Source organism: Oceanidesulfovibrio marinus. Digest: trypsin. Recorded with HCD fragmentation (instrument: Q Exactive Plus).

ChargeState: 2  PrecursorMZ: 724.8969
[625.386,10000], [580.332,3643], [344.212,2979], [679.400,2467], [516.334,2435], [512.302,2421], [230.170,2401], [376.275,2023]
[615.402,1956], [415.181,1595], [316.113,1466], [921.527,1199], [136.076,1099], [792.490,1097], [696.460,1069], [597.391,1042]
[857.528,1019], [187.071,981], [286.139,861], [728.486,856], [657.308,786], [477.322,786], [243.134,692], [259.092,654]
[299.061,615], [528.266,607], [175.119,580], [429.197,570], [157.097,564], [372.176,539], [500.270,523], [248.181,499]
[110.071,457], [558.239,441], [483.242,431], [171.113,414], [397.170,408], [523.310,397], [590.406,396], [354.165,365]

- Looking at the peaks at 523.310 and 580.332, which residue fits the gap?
  A difference of 57.022 is observed; it matches glycine (G), residue mass 57.021.

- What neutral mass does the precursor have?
  From (m/z − 1.00728) × 2 we get 1447.779 Da.

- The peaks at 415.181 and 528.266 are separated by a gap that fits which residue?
  The interval measures 113.085 and matches leucine or isoleucine (L/I), residue mass 113.084.

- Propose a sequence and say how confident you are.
  VGEEIEIVGM[Oxidation]K[TMT6plex], probability 99%

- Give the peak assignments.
  157.097 is b2 | 230.170 is cleaved tag | 286.139 is b3 | 316.113 is int(GEE) | 354.165 is int(EEI-H2O) | 372.176 is int(EEI) | 376.275 is y1 | 397.170 is b4-H2O | 415.181 is b4 | 429.197 is int(GEEI) | 500.270 is a5 | 516.334 is y3-CH4SO | 523.310 is y2 | 528.266 is b5 | 580.332 is y3 | 615.402 is y4-CH4SO | 657.308 is b6 | 679.400 is y4 | 728.486 is y5-CH4SO | 792.490 is y5 | 857.528 is y6-CH4SO | 921.527 is y6

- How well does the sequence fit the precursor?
  A theoretical m/z of 724.8970 puts the error at -0.2 ppm.

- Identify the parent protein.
  Elongation factor Tu (tuf, A0ABX6NCX7), residues 242 to 252; it is shared, with other genes numbering 1.

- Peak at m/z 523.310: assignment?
  The signal at m/z 523.310 is annotated y2: the last 2 residues (MK), charge 1+.

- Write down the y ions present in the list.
  y1, y2, y3, y4, y5 and y6.